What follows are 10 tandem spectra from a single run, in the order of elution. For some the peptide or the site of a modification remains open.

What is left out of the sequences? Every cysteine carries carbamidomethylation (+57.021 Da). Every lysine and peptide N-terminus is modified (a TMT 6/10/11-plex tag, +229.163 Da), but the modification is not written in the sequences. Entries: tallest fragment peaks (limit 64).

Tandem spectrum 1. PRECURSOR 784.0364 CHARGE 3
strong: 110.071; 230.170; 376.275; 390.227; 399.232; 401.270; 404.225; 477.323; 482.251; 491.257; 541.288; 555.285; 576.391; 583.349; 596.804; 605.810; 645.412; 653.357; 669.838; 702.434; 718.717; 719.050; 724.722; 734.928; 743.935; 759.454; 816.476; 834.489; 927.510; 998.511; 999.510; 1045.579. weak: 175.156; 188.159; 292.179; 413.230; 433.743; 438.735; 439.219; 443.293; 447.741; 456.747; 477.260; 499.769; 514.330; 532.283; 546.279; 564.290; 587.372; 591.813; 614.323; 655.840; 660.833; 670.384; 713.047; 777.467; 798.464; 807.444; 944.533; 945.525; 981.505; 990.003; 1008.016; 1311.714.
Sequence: GRAS[+79.9663]SHSSQTQGGGS[+79.9663]VTK (0.75); alternatively GRASSHSS[+79.9663]QTQGGGS[+79.9663]VTK (0.10); alternatively GRASSHS[+79.9663]SQTQGGGS[+79.9663]VTK (0.05)
The peaks do not settle the modification site.
Ion assignments, taking the likeliest candidate: 110.071 (imm H); 230.170 (tag ion); 292.179 (b4-98^2); 376.275 (y1); 404.225 (b6-98^2); 443.293 (b2); 447.741 (b7-98^2); 477.323 (y2); 491.257 (b8-98^2); 514.330 (b3); 555.285 (b9-98^2); 576.391 (y3); 583.349 (b4-98); 605.810 (b10-98^2); 645.412 (y4-98); 669.838 (b11-98^2); 670.384 (b5-98); 702.434 (y5-98); 759.454 (y6-98); 807.444 (b6-98); 816.476 (y7-98); 944.533 (y8-98); 981.505 (b8-98); 1045.579 (y9-98)

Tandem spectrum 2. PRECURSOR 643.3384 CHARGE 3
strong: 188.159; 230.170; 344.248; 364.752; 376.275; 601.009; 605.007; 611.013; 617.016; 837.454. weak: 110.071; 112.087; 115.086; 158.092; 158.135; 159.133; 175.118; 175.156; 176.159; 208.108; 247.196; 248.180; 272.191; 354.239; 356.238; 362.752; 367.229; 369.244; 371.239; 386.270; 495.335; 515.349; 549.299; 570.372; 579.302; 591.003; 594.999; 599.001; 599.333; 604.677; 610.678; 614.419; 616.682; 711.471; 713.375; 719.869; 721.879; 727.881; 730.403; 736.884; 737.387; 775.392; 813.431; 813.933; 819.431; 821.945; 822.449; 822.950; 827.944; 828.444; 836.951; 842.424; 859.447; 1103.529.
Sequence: RNTEESSS[+79.9663]PVRK (0.50); alternatively RNTEES[+79.9663]SSPVRK (0.20); alternatively RNTEESS[+79.9663]SPVRK (0.20)
The peaks do not settle the modification site.
Ion assignments, taking the likeliest candidate: 112.087 (imm R-17); 230.170 (tag ion); 356.238 (y4-17^2); 364.752 (y4^2); 376.275 (y1); 386.270 (b1); 515.349 (y2-17); 610.678 (precursor-98^3); 614.419 (y3-17); 711.471 (y4-17); 713.375 (b4-17); 727.881 (b11-98^2); 730.403 (b4); 842.424 (b5-17); 859.447 (b5)

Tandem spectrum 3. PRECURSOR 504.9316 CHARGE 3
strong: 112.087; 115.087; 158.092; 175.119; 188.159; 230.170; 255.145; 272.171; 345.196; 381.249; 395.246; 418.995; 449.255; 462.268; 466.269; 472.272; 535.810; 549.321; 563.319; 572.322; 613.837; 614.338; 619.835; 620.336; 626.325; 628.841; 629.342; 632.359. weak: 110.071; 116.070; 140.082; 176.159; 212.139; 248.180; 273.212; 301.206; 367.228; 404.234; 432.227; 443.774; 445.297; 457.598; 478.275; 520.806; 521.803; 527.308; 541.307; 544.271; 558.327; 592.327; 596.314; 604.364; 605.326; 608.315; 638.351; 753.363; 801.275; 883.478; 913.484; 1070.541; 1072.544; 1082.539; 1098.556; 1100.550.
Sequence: DSKPSST[+79.9663]PR (0.40); alternatively DSKPS[+79.9663]STPR (0.35); alternatively DSKPSS[+79.9663]TPR (0.25)
The peaks do not settle the modification site.
Ion assignments, taking the likeliest candidate: 112.087 (imm R-17); 158.092 (y1-17); 175.119 (y1); 230.170 (tag ion); 255.145 (y2-17); 272.171 (y2); 345.196 (b1); 395.246 (b3^2); 404.234 (a2); 432.227 (b2); 443.774 (b4^2); 472.272 (precursor-98^3); 521.803 (b6-18^2); 535.810 (y8-98^2); 572.322 (b7-98^2); 626.325 (y6-98)

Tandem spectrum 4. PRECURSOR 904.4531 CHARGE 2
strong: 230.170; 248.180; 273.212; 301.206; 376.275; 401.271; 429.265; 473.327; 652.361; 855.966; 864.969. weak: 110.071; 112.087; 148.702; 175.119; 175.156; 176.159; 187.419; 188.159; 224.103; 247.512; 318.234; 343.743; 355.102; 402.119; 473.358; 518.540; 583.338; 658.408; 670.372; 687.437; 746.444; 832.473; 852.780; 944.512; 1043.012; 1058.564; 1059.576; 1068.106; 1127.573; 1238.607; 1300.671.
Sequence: AQPGS[+79.9663]PESSGQPK (0.98)
Formula: C68[13C]8H125N18[15N]2O28P
Backbone bonds with an ion: 8 of 12
Order not shown by the fragments: P3-G4, P6-E7, G10-Q11
Ion assignments: 230.170 (tag ion); 273.212 (a1); 301.206 (b1); 376.275 (y1); 401.271 (a2); 429.265 (b2); 473.327 (y2); 583.338 (b4); 652.361 (b5-98); 658.408 (y4); 832.473 (y6); 1058.564 (y8); 1059.576 (y8+i)

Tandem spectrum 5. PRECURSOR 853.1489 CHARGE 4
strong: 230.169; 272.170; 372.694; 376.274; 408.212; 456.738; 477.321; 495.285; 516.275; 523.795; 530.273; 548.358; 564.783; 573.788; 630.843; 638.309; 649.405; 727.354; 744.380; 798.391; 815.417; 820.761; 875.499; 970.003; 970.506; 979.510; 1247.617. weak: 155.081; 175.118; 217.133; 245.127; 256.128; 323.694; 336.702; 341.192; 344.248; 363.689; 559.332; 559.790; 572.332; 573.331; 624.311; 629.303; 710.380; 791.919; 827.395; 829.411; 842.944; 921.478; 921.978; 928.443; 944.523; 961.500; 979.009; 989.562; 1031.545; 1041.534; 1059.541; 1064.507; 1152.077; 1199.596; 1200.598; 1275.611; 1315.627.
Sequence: RGEGDAPFSEPGTTS[+79.9663]TQRPSS[+79.9663]PETATK (0.20); alternatively RGEGDAPFSEPGTT[+79.9663]STQRPSS[+79.9663]PETATK (0.15); alternatively RGEGDAPFSEPGTTST[+79.9663]QRPSS[+79.9663]PETATK (0.15); alternatively RGEGDAPFSEPGT[+79.9663]TSTQRPSS[+79.9663]PETATK (0.10); alternatively something else (0.40)
The peaks do not settle the modification site.
Ion assignments, taking the likeliest candidate: 155.081 (internal-PG); 217.133 (internal-PF-28); 230.169 (tag ion); 245.127 (internal-PF); 256.128 (internal-PGT); 341.192 (internal-RPS); 363.689 (b5-18^2); 372.694 (b5^2); 376.274 (y1); 408.212 (b6^2); 456.738 (b7^2); 477.321 (y2); 516.275 (y8-98^2); 530.273 (b8^2); 548.358 (y3); 564.783 (b9-18^2); 572.332 (b3); 573.788 (b9^2); 629.303 (b10-18^2); 638.309 (b10^2); 649.405 (y4); 727.354 (b5-17); 744.380 (b5); 798.391 (b6-17); 815.417 (b6); 875.499 (y6); 944.523 (y7-98); 1031.545 (y8-98); 1041.534 (b8-18); 1059.541 (b8); 1247.617 (a10); 1275.611 (b10)

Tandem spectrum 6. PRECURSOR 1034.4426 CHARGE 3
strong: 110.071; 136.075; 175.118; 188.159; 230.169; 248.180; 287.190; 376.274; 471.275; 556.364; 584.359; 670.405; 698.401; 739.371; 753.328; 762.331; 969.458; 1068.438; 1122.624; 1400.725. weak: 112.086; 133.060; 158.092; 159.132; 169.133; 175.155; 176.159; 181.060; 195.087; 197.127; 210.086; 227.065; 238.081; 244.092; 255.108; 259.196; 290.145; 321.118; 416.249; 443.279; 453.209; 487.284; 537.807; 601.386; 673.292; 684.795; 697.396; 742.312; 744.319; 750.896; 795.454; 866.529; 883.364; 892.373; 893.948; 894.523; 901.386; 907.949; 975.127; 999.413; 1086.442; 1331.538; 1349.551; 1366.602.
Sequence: GPSLNPVLDYDHGS[+79.9663]RSQES[+79.9663]GYYDR (0.55); alternatively GPSLNPVLDY[+79.9663]DHGSRSQES[+79.9663]GYYDR (0.35); alternatively GPSLNPVLDYDHGSRS[+79.9663]QES[+79.9663]GYYDR (0.10)
The peaks do not settle the modification site.
Ion assignments, taking the likeliest candidate: 110.071 (imm H); 112.086 (imm R-17); 136.075 (imm Y); 158.092 (y1-17); 169.133 (internal-PV-28); 175.118 (y1); 195.087 (internal-HG); 197.127 (internal-PV); 230.169 (tag ion); 259.196 (a1); 287.190 (b1); 290.145 (y2); 443.279 (a3); 453.209 (y3); 471.275 (b3); 556.364 (a4); 584.359 (b4); 670.405 (a5); 673.292 (y5); 698.401 (b5); 742.312 (y6-98); 795.454 (b6); 866.529 (a7); 894.523 (b7); 999.413 (y8-98); 1086.442 (y9-98); 1122.624 (b9); 1400.725 (b11)

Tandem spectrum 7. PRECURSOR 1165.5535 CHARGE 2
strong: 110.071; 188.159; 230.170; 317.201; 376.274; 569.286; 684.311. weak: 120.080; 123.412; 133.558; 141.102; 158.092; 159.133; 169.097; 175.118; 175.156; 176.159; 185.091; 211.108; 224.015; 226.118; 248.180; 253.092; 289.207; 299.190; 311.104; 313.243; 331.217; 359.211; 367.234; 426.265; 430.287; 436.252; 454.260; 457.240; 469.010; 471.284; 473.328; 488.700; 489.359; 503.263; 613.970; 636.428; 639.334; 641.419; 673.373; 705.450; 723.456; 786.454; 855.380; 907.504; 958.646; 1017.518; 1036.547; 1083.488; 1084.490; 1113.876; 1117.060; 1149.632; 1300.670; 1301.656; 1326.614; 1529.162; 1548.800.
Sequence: SHDDGNIDLES[+79.9663]DSFLK (0.75); alternatively SHDDGNIDLESDS[+79.9663]FLK (0.25)
The peaks do not settle the modification site.
Ion assignments, taking the likeliest candidate: 110.071 (imm H); 120.080 (imm F); 230.170 (tag ion); 253.092 (internal-HD); 289.207 (a1); 317.201 (b1); 376.274 (y1); 426.265 (a2); 436.252 (b2-18); 454.260 (b2); 489.359 (y2); 569.286 (b3); 636.428 (y3); 684.311 (b4); 705.450 (y4-18); 723.456 (y4); 855.380 (b6); 907.504 (y6-98); 1036.547 (y7-98); 1083.488 (b8); 1084.490 (b8+i); 1149.632 (y8-98); 1548.800 (y12-98)

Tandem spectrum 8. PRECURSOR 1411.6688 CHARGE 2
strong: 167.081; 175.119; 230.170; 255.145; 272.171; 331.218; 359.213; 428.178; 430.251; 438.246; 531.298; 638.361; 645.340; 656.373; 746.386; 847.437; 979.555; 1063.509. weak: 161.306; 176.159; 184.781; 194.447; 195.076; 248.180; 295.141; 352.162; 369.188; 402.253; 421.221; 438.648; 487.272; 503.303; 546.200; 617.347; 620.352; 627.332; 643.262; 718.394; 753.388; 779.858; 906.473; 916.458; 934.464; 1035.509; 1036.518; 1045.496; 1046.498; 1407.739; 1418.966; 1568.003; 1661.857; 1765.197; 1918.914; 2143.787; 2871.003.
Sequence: EATNTTSEPSAPSQDLLDLSPS[+79.9663]PR (0.98)
Formula: C112[13C]4H190N30[15N]O48P
Backbone bonds with an ion: 10 of 23
Order not shown by the fragments: P9-S22
Ion assignments: 175.119 (y1); 230.170 (tag ion); 255.145 (y2-17); 272.171 (y2); 331.218 (a1); 359.213 (b1); 402.253 (a2); 428.178 (internal-PSQD); 430.251 (b2); 438.246 (y4-98); 503.303 (a3); 531.298 (b3); 617.347 (a4); 627.332 (b4-18); 638.361 (y6-98); 645.340 (b4); 718.394 (a5); 746.386 (b5); 753.388 (y7-98); 779.858 (y14-17^2); 847.437 (b6); 906.473 (a7); 916.458 (b7-18); 934.464 (b7); 979.555 (y9-98); 1035.509 (a8); 1036.518 (a8+i); 1045.496 (b8-18); 1063.509 (b8); 1661.857 (y16-98)

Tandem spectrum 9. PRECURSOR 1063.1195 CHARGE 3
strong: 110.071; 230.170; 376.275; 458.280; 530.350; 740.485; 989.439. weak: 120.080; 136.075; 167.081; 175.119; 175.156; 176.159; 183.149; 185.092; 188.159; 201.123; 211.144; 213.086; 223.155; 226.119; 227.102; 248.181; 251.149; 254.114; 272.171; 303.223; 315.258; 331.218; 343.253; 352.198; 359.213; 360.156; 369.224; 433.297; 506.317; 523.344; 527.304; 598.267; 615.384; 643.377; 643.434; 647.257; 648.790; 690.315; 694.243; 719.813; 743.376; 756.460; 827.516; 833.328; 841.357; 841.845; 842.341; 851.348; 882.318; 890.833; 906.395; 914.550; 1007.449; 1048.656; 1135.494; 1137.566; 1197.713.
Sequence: LDS[+79.9663]SEMDHS[+79.9663]ENEDYTMSSPLPGK (0.85); alternatively LDSS[+79.9663]EMDHS[+79.9663]ENEDYTMSSPLPGK (0.10)
The peaks do not settle the modification site.
Formula: C121[13C]8H203N29[15N]2O54P2S2
Backbone bonds with an ion: 10 of 22
Order not shown by the fragments: S3-E5, M6-M16
Ion assignments, taking the likeliest candidate: 110.071 (imm H); 136.075 (imm Y); 167.081 (internal-SP-18); 183.149 (internal-PL-28); 185.092 (internal-SP); 211.144 (internal-PL); 230.170 (tag ion); 315.258 (a1); 343.253 (b1); 376.275 (y1); 433.297 (y2); 458.280 (b2); 527.304 (b3-98); 530.350 (y3); 643.434 (y4); 647.257 (b9-98^2); 740.485 (y5); 743.376 (b5-98); 827.516 (y6); 841.357 (b5); 890.833 (b13-98^2); 914.550 (y7); 989.439 (b7-98)

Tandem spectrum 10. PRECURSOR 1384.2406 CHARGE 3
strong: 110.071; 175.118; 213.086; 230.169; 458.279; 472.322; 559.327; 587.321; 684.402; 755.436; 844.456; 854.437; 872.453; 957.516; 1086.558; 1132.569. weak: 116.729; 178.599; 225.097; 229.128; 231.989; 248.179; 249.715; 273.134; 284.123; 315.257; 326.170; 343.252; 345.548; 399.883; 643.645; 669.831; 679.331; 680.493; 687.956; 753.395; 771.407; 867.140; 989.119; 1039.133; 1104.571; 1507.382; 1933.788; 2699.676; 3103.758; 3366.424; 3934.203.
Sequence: IDEPSTPYHS[+79.9663]MMGDDEDACSDTEATEAMAPDILAR (0.80); alternatively something else (0.20)
Ion assignments: 110.071 (imm H); 175.118 (y1); 213.086 (internal-PD); 229.128 (y2-17); 230.169 (tag ion); 284.123 (internal-APD); 315.257 (a1); 326.170 (internal-PDI); 343.252 (b1); 458.279 (b2); 472.322 (y4); 559.327 (a3); 587.321 (b3); 669.831 (b10-98^2); 684.402 (y6); 753.395 (b5-18); 755.436 (y7); 771.407 (b5); 844.456 (a6); 854.437 (b6-18); 872.453 (b6); 957.516 (y9); 1086.558 (y10); 1104.571 (a8); 1132.569 (b8)

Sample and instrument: Species: Homo sapiens. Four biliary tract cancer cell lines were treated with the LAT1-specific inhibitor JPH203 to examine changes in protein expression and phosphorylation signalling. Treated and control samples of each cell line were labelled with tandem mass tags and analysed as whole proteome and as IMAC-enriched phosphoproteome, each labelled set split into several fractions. The protease used was trypsin. The peptides were measured on Q Exactive.